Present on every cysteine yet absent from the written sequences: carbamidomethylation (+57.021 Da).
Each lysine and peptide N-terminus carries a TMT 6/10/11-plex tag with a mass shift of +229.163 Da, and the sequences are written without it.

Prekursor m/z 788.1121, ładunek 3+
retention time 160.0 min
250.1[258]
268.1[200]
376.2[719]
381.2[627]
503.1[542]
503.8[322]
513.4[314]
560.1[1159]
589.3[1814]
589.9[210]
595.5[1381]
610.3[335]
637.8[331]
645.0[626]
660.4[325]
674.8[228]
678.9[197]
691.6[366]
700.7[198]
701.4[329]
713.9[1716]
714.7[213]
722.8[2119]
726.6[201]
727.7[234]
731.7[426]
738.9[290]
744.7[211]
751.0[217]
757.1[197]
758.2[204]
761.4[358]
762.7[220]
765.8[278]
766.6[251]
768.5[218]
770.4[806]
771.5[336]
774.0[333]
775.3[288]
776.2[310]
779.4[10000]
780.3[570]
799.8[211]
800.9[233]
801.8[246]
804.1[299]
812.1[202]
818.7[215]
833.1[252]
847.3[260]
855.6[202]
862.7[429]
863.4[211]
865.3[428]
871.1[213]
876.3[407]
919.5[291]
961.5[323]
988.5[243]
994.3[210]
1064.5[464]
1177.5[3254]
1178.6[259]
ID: CSSLEQALAVLVTTFHK
Confidence: almost certain, 99%
Modified residues: only the fixed ones | Elemental formula: C100[13C]8H178N24[15N]2O30S | Theoretical neutral mass: 2361.3132 Da | Precursor error: +0.5 ppm | Matched intensity: 40% | Bonds covered: 8 of 16 | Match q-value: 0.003 | Protein match: Protein S100-A2 (S100A2, P29034) | Residues: 3-19 | Protein's organism: Homo sapiens | Observed mass: 2361.314 Da | Order not shown by the fragments: C1-E5, Q6-L8, V10-L11, V12-T13
Explained peaks:
| m/z | ion |
|---|---|
| 376.2 | y1 |
| 513.4 | y2 |
| 560.1 | b8++ |
| 595.5 | b9++ |
| 660.4 | y3 |
| 761.4 | y4 |
| 770.4 | y12-H2O++ or y12-NH3++ |
| 779.4 | y12++ |
| 961.5 | y6 |
| 988.5 | b7-NH3 |

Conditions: Source organism: Homo sapiens. Sample conditions: fraction: 17. The proteins were cleaved with trypsin. The peptide ions were fragmented by CID; the mass spectrometer was Orbitrap Fusion Lumos. Fragment m/z values are accurate only to about 0.5.